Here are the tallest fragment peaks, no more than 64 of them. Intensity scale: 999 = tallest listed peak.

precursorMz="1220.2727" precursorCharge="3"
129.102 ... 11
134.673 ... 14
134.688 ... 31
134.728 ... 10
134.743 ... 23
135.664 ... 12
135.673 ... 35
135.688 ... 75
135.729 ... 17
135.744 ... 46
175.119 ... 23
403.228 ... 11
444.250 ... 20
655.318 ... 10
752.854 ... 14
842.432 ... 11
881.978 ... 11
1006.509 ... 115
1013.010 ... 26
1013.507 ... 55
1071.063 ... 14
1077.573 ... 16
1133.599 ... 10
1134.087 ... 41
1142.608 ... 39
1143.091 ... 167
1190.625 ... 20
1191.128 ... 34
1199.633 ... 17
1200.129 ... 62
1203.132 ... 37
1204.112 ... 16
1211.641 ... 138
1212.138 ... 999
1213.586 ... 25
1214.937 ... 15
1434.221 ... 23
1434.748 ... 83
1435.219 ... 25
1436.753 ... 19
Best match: ALGYMEKPCEIAQSIPASSPEDFNAKLLHDLDR
Posterior probability: 60%
Other candidates: another sequence or form (confidence 40%)
Measured neutral mass: 3657.796 Da
Assigned peaks:
- y1, 175.119
- y3, 403.228
- y5, 655.318
- y18++, 1013.010
- y22-NH3++, 1204.112
- b14-NH3++, 752.854
- y18++ isotope, 1013.507

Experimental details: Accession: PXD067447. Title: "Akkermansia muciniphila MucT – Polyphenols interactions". Origin (species): Akkermansia muciniphila ATCC BAA-835. Recorded for this sample: strain: MucT (ATCC BAA-835); material: cells; medium: basal medium; treatment: vehicle control; time: 21 h. Protein cleavage by trypsin. Fragmentation was carried out by HCD, with Orbitrap Exploris 480 as the instrument.